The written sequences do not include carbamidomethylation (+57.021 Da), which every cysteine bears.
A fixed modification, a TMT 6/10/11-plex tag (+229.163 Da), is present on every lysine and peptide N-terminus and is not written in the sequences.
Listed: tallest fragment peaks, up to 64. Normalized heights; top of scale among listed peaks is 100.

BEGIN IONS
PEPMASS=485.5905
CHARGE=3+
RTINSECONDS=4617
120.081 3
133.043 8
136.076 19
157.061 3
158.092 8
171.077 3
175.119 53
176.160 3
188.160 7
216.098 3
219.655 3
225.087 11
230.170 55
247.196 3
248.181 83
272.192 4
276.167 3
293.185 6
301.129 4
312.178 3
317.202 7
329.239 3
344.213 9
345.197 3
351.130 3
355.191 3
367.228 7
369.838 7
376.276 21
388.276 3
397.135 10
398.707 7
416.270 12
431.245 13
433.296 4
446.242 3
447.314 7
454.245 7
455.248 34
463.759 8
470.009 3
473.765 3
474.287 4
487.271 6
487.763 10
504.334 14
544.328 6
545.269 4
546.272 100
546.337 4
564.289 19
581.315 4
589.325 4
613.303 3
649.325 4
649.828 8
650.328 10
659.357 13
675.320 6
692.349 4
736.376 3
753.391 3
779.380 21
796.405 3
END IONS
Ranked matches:
#1 NSDISQSYRR (0.99)
Mods: only the fixed ones; Calculated monoisotopic mass: 1453.7476 Da; Intensity explained: 52%; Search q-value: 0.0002; From protein: Protein MTSS 1 (MTSS1, O43312); Organism: Homo sapiens; Measured neutral mass: 1453.750 Da; Stretches of unproven order: S7-R9
Fragment annotation: y1 (175.119); y4 (581.315); y5^2+ (355.191); y6 (796.405); y6^2+ (398.707); y7^2+ (455.248); b1 (344.213); b2 (431.245); b3 (546.272); b4 (659.357); y1-NH3 (158.092); y4-NH3 (564.289); y5-NH3 (692.349); y6-NH3 (779.380); y7-H2O^2+ (446.242); internal SQ (216.098); imm. Y (136.076); intact tag (230.170)

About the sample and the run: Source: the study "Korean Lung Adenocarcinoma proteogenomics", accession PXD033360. This one is from Homo sapiens. Sample details: material: lung tissue; clinical group: never-smoker lung adenocarcinoma without EGFR or ALK alteration; extract: tryptic peptides, high-pH reversed-phase fraction, global proteome; fraction: 1. Protease used: trypsin. Acquired on Q Exactive with HCD.